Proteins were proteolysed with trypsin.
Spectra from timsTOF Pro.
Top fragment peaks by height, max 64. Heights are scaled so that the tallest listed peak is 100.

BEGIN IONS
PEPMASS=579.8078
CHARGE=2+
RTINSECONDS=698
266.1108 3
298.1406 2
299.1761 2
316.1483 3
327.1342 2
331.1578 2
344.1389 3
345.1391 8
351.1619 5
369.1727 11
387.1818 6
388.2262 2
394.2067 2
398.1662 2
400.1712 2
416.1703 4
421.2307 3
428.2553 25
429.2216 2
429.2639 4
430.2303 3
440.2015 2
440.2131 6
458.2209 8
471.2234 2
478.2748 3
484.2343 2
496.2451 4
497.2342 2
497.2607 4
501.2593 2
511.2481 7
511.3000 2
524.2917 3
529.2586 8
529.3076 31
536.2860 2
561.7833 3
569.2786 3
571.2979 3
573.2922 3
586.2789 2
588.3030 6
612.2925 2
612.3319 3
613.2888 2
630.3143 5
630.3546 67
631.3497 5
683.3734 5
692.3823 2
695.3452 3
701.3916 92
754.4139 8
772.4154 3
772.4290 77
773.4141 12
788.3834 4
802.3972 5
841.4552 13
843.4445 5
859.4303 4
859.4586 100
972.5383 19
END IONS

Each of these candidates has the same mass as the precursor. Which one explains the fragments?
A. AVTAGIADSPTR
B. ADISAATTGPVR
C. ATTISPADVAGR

B; ADISAATTGPVR. Per candidate, the matched b and y ions number 0 for A, 13 for B and 2 for C.

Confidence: 99%
Explained peaks: y4 (428.2553), y5 (529.3076), y6 (630.3546), y7 (701.3916), y8 (772.4290), y9 (859.4586), y9^2+ (430.2303), y10 (972.5383), b4 (387.1818), b5 (458.2209), b6 (529.2586), b7 (630.3143), b9 (788.3834), y5-H2O (511.3000), y7-H2O (683.3734), y8-H2O (754.4139), y9-H2O (841.4552), y9-H2O^2+ (421.2307), b4-H2O (369.1727), b5-H2O (440.2131), b6-H2O (511.2481), b7-H2O (612.2925), parent-NH3^2+ (571.2979), internal DIS-H2O (298.1406), internal DIS (316.1483), internal SAAT (331.1578)